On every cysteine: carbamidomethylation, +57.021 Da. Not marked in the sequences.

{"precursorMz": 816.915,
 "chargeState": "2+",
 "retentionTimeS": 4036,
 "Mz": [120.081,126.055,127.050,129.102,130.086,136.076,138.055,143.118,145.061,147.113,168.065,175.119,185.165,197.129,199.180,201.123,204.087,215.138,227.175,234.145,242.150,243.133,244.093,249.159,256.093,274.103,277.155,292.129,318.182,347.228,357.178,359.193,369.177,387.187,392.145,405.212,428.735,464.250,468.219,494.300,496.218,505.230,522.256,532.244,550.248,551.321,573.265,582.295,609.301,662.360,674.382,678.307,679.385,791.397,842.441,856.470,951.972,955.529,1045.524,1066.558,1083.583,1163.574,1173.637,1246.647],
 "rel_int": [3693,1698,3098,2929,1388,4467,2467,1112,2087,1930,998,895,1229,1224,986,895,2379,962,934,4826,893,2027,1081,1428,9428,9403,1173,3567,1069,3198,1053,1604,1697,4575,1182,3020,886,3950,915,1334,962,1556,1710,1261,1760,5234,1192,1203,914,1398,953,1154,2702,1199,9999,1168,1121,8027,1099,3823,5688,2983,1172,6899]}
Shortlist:
1. GSELYQIYQGFISK: 0.99
Modified residues: none | Chemical formula: C76H113N17O23 | Monoisotopic mass: 1631.8195 Da | Share of listed intensity explained: 77% | Cleavages seen: 12 of 13 | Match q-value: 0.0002 | Species: Psylliodes chrysocephalus | Precursor neutral mass: 1631.815 Da
Annotation: 120.081 imm F; 127.050 b2-H2O; 129.102 y1-H2O; 130.086 y1-NH3; 136.076 imm Y; 145.061 b2; 147.113 y1; 201.123 int. IS; 215.138 int. EL-CO; 234.145 y2; 242.150 int. QI; 243.133 int. EL; 249.159 int. LY-CO; 256.093 b3-H2O; 274.103 b3; 277.155 int. LY; 292.129 int. YQ; 318.182 int. GFI; 347.228 y3; 359.193 a4; 369.177 b4-H2O; 387.187 b4; 405.212 int. LYQ; 494.300 y4; 496.218 int. YQGF; 522.256 a5; 532.244 b5-H2O; 550.248 b5; 551.321 y5; 662.360 y6-NH3; 678.307 b6; 679.385 y6; 791.397 b7; 842.441 y7; 955.529 y8; 1066.558 y9-NH3; 1083.583 y9; 1246.647 y10

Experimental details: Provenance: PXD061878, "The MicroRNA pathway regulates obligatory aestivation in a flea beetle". Sample species: Psylliodes chrysocephalus. The sample: material: whole body, adult females (pool of 4). Proteins were subjected to digestion with trypsin. Fragmentation: HCD; instrument: Q Exactive.